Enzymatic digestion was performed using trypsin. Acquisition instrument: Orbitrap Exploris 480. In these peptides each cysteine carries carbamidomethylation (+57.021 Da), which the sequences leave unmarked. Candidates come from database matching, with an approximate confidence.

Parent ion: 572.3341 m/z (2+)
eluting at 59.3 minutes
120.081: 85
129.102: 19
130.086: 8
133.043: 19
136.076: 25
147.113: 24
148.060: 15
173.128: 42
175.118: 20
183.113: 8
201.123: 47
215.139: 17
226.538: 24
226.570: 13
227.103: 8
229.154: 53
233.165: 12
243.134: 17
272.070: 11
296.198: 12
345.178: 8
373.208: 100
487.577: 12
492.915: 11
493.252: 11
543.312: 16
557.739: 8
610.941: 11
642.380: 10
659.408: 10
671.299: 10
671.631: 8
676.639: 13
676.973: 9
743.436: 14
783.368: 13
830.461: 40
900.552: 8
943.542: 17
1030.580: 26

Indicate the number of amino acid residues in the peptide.
11 residues long.

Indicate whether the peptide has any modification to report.
The answer is no.

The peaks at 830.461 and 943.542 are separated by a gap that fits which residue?
The match is leucine or isoleucine (L/I): gap 113.081, residue mass 113.084.

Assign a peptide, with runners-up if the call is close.
1. ISISTVGIPEK (very strong, 99%)

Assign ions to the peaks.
{"y1-H2O+": 129.102, "y1-NH3+": 130.086, "y1+": 147.113, "a2+": 173.128, "b2-H2O+": 183.113, "b2+": 201.123, "PE internal": 227.103, "b3-H2O+": 296.198, "STVG internal": 345.178, "y3+": 373.208, "y5+": 543.312, "y6+": 642.380, "y7+": 743.436, "y8+": 830.461, "y9+": 943.542, "y10+": 1030.580}

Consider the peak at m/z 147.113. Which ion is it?
You are looking at y1+ at m/z 147.113, which corresponds to the last residue (K), charge 1+.

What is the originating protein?
Probable dual-specificity RNA methyltransferase RlmN (rlmN, A0ABX5QSQ0), residues 191 to 201.